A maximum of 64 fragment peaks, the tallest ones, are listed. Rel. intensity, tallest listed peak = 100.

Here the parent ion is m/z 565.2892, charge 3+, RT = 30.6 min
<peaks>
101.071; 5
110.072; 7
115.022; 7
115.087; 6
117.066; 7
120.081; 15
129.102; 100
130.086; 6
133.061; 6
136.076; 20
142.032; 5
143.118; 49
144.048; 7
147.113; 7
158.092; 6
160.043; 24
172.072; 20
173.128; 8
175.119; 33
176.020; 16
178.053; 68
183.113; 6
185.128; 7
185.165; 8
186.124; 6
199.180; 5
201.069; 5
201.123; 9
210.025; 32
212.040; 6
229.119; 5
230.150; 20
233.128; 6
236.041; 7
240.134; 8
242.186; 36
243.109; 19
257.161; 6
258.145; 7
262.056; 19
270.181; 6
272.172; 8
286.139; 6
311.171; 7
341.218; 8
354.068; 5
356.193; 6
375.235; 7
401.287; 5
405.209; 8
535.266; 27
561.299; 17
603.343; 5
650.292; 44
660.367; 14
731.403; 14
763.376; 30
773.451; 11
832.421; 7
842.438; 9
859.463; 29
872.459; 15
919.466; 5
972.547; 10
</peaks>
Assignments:
136.076	imm. Y
143.118	a1+
158.092	y1-NH3+
175.119	y1+
257.161	y2-NH3+
258.145	a2+
270.181	GVI internal
286.139	b2+
375.235	y3+
535.266	y4+
650.292	y5+
763.376	y6+
832.421	b7+
919.466	y8+
Matches:
#1 [Carbamidomethyl]-LDKPYTGVIDC[Carbamidomethyl]TVR [55%]
#2 LDK[Carbamidomethyl]PYTGVIDC[Carbamidomethyl]TVR [5%]
Positional isomers that this scan does not fully resolve.
Measured neutral mass: 1692.846 Da

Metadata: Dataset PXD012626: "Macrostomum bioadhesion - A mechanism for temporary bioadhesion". Species of origin: Macrostomum lignano. Protease: trypsin. How were the spectra acquired? On Q Exactive, using HCD.